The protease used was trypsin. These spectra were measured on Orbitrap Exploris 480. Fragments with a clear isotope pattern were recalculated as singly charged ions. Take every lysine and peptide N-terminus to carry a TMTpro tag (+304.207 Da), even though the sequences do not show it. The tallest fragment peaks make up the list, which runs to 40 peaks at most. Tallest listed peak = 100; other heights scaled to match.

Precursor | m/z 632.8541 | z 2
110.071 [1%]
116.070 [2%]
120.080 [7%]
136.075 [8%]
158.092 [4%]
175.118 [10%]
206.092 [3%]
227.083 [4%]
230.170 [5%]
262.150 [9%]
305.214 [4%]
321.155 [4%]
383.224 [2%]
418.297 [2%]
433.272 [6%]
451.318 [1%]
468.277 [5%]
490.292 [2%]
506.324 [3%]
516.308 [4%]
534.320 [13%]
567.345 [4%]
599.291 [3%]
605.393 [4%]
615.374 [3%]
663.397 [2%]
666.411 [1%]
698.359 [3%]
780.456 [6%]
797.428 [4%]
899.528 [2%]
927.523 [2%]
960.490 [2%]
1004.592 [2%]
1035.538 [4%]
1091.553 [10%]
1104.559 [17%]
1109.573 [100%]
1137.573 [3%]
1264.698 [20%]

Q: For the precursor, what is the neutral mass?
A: It is 1263.694 Da, since (m/z − 1.00728) × 2 gives that value.

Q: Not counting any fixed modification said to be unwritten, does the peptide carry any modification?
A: None to report.

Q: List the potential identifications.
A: YVVGGFYR
Confidence: 99%
Could also be: nothing close

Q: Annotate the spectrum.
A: p = 1264.70 | y1 = 175.12 | imm Y = 136.08 | imm F = 120.08 | b5 = 780.46 | b1 = 468.28 | intact tag = 305.21 | y1-NH3 = 158.09 | y7 = 797.43 | b2 = 567.35 | y2-NH3 = 321.16 | y6 = 698.36 | y5 = 599.29 | a6 = 899.53 | b6 = 927.52 | b3 = 666.41

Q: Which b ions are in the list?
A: b1, b2, b3, b5 and b6.

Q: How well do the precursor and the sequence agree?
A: Theoretical m/z = 632.8541, thus error = 0.0 ppm.

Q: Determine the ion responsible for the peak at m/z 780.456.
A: The peak at m/z 780.456 is the ion b5, which here means the first 5 residues (YVVGG), charge 1+.

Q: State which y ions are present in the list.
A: y1, y5, y6 and y7.